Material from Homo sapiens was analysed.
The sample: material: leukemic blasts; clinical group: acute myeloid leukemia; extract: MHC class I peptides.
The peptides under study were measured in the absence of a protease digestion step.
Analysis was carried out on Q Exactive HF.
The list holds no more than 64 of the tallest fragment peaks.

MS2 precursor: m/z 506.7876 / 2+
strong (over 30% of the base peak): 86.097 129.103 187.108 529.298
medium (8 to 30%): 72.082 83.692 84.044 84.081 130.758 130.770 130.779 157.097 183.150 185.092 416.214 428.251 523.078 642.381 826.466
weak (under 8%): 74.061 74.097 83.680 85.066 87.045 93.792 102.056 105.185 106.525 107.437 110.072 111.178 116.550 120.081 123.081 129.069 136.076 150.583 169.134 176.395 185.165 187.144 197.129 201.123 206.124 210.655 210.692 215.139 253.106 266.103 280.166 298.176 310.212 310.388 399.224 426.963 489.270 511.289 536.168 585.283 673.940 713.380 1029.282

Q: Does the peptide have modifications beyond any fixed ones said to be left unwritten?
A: None.

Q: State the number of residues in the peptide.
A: Residue count: 10.

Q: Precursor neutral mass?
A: 1011.561 Da, from (m/z − 1.00728) × 2.

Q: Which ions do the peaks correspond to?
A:
ion	m/z
y2 +PA	187.108
b2 +SP	185.092
b3 +I	298.176
b4 +T	399.224
b6 +GE	585.283
b7 +K	713.380
b8 +I	826.466
b3-H2O	280.166
a2	157.097
internal IT-CO	187.144
internal IT-H2O	197.129
internal IT	215.139
internal TGEK	416.214
internal GEKI	428.251
imm. T	74.061
imm. E-H2O	84.044
imm. K-NH3	84.081
imm. L/I	86.097
imm. E	102.056

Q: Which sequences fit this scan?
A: SPITGEKIPA (prob. 99%)

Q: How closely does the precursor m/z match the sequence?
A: Compared with the calculated m/z (506.7873), the error amounts to +0.6 ppm.

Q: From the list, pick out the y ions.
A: y2.

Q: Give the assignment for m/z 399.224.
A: m/z 399.224: b4, the first 4 residues (SPIT), charge 1+.

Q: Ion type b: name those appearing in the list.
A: b2, b3, b4, b6, b7 and b8.